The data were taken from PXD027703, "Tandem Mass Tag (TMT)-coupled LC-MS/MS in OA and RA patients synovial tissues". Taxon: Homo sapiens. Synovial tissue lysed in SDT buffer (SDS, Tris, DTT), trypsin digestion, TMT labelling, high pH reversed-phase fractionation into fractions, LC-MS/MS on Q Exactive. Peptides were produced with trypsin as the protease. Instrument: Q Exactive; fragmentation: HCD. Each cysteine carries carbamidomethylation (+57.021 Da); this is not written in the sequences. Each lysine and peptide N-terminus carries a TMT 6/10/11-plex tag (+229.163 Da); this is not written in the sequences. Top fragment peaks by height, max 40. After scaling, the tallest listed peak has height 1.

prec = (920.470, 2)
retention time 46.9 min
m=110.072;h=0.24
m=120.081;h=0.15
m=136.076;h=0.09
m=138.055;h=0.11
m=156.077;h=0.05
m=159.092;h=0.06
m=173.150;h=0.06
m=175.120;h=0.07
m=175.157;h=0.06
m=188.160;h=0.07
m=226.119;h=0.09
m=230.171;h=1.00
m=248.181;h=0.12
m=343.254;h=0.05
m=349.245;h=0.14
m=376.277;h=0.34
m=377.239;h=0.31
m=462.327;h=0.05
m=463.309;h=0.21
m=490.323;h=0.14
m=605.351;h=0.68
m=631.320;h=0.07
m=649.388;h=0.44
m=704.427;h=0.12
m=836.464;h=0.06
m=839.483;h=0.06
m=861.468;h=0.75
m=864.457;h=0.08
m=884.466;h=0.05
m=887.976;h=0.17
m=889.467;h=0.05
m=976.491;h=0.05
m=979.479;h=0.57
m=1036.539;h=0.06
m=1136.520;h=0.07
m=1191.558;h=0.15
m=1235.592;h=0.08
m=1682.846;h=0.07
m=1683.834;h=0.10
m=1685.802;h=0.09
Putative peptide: FLDVCDPDWSK
Confidence: 0.99
Other contenders: nothing close
Formula: C78[13C]8H128N16[15N]2O24S; Monoisotopic mass: 1838.9279 Da; Matched intensity: 75%; Cleavages seen: 9 of 10; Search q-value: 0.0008; From protein: Phospholipid phosphatase 1 (PLPP1, O14494); Residues: 130-140; Taxon: Homo sapiens; Measured neutral mass: 1838.925 Da; Termini: one end was not made by the enzyme; Order not shown by the fragments: P7-D8
Assigned peaks: 120.08 Imm-F | 159.09 Imm-W | 230.17 tag ion | 349.25 a1 | 376.28 y1 | 377.24 b1 | 462.33 a2 | 463.31 y2 | 490.32 b2 | 605.35 b3 | 649.39 y3 | 704.43 b4 | 861.47 y5 | 864.46 b5 | 976.49 y6 | 979.48 b6 | 1136.52 y7 | 1191.56 b8 | 1235.59 y8